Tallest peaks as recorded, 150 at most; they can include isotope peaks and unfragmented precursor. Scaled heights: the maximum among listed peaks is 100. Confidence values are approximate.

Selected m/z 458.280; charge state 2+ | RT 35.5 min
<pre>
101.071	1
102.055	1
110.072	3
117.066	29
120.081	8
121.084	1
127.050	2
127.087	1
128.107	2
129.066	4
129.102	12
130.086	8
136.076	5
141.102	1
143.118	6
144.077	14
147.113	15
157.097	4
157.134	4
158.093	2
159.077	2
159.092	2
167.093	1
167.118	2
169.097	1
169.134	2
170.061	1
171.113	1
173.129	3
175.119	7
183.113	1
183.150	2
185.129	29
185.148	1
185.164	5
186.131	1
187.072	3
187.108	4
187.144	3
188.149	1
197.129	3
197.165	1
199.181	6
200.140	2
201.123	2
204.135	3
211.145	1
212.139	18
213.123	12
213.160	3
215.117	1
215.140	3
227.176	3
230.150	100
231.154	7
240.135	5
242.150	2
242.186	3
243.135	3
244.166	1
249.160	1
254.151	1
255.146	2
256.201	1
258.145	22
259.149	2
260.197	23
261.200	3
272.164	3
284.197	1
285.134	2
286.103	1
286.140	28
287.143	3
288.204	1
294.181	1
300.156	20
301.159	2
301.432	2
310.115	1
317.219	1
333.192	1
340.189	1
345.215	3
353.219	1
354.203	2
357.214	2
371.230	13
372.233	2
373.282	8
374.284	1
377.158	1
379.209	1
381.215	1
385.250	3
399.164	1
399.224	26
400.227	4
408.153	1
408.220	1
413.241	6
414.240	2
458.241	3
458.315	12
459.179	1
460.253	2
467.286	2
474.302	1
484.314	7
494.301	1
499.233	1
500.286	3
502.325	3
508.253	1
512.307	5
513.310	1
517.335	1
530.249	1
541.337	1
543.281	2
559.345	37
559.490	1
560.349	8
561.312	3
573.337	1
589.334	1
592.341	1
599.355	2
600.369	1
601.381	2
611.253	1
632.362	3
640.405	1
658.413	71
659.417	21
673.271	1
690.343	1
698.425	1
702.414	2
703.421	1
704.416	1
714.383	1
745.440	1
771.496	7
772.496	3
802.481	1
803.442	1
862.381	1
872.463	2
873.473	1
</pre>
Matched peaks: [(102.055, "imm. E"), (117.066, "a1"), (129.102, "y1-H2O"), (130.086, "y1-NH3"), (147.113, "y1"), (157.097, "internal VG"), (159.077, "internal GE-CO"), (185.164, "internal LV-CO"), (187.072, "internal GE"), (199.181, "internal II-CO"), (213.160, "internal LV"), (215.140, "internal EI-CO"), (227.176, "internal II"), (230.150, "a2"), (231.154, "a2 iso1"), (240.135, "b2-H2O"), (242.186, "y2-H2O"), (243.135, "internal EI"), (258.145, "b2"), (259.149, "b2 iso1"), (260.197, "y2"), (261.200, "y2 iso1"), (286.140, "internal VGE"), (287.143, "internal VGE iso1"), (300.156, "internal GEI"), (301.159, "internal GEI iso1"), (357.214, "b3"), (373.282, "y3"), (374.284, "y3 iso1"), (399.224, "internal LVGE"), (400.227, "internal LVGE iso1"), (413.241, "internal GEII"), (484.314, "y4-H2O"), (502.325, "y4"), (541.337, "y5-H2O"), (543.281, "b5"), (559.345, "y5"), (560.349, "y5 iso1"), (640.405, "y6-H2O"), (658.413, "y6"), (659.417, "y6 iso1"), (771.496, "y7"), (772.496, "y7 iso1")]
Assignment: (+57.02)-SLVGEIIK
Confidence: good
Alternatives: -
Modifications: carbamidomethylation on the N-terminus
Chemical formula: C41H74N10O13
Theoretical neutral mass: 914.5437 Da
Backbone bonds with an ion: 7 of 7
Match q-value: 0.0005
Stretches of unproven order: none

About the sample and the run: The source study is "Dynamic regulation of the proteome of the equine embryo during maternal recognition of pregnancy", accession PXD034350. The origin of the sample is Equus caballus. Recorded for this sample: material: embryo (conceptus). The digesting enzyme was trypsin. Acquired on Q Exactive HF with HCD.